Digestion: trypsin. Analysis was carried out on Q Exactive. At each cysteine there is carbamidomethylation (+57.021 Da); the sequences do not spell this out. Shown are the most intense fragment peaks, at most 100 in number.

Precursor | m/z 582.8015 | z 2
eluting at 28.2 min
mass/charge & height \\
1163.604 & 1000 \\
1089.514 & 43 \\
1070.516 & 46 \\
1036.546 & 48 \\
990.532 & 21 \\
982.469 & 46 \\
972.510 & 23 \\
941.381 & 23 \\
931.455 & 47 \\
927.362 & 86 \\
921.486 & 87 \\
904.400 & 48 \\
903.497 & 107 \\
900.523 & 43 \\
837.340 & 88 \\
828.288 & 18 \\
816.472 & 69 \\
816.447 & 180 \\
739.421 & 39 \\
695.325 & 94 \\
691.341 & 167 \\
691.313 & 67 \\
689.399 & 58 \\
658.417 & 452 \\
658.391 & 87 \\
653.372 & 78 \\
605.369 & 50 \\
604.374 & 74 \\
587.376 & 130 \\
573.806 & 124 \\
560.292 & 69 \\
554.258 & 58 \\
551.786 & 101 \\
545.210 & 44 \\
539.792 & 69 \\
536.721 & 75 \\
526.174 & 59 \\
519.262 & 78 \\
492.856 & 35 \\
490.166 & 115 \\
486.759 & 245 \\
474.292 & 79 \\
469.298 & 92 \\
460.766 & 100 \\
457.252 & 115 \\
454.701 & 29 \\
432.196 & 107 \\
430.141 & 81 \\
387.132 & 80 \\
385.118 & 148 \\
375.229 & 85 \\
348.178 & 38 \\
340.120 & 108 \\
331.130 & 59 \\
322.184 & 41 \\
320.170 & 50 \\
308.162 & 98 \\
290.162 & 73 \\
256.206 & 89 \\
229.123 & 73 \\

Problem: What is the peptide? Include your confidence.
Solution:
1. SSSNMAIVEVK, 99%

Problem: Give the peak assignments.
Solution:
ion	m/z
y3	375.23
y4	474.29
y9-H2O++	486.76
b5-NH3	490.17
p-H2O++	573.81
y5	587.38
y6	658.42
b7	691.31
y8	903.50
y9-H2O	972.51
y9	990.53

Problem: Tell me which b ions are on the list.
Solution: b7.

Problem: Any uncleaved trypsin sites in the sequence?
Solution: Missed sites: 0.